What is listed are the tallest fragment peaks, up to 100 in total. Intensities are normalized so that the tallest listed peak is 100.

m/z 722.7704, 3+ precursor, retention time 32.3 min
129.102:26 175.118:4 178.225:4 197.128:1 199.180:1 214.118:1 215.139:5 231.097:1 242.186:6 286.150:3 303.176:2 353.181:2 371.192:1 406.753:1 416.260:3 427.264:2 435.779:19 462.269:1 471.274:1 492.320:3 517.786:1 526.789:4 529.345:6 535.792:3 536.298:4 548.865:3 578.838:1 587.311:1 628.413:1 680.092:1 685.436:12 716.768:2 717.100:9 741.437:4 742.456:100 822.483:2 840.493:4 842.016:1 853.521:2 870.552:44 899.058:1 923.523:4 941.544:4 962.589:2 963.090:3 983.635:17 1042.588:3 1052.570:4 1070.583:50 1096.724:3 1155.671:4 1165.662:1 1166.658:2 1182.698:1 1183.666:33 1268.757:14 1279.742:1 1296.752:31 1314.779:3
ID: ELQLRSLTEILKGGVLIQR
Conf.: almost certain, 99%
Mods: none; Molecular formula: C96H172N28O28; Error: -0.1 ppm; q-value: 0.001; Source protein: Receptor tyrosine-protein kinase erbB-2 (ERBB2, P04626); Protein positions: 139-157; Measured neutral mass: 2165.289 Da; Order not fixed by the main ion series: E1-L2, R5-L7
Peaks accounted for: 175.118: y1, 214.118: internal GGV, 215.139: a2, 231.097: internal TE, 242.186: internal LK, 286.150: y2-NH3, 303.176: y2, 353.181: b3-H2O, 371.192: b3, 416.260: y3, 427.264: y8-NH3^2, 435.779: y8^2, 462.269: b8-H2O^2, 471.274: b8^2, 492.320: y9^2, 526.789: b9-H2O^2, 529.345: y4, 535.792: b9^2, 548.865: y10^2, 628.413: y5, 685.436: y6, 716.768: parent-H2O^3, 717.100: parent-NH3^3, 741.437: b13^2, 742.456: y7, 822.483: b7-H2O, 840.493: b7, 842.016: y15^2, 853.521: y8-NH3, 870.552: y8, 923.523: b8-H2O, 941.544: b8, 962.589: y17^2, 963.090: y17^2 M+1, 983.635: y9, 1042.588: a9, 1052.570: b9-H2O, 1070.583: b9, 1096.724: y10, 1155.671: a10, 1165.662: b10-H2O, 1166.658: b10-H2O M+1, 1183.666: b10, 1268.757: a11, 1296.752: b11

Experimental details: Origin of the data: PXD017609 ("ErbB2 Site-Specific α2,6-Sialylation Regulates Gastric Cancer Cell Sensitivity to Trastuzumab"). Organism of origin: Homo sapiens. Sample details: material: ErbB2 immunoprecipitate, gel band. Enzymatic digestion was performed using trypsin. Acquisition: HCD on Orbitrap Fusion.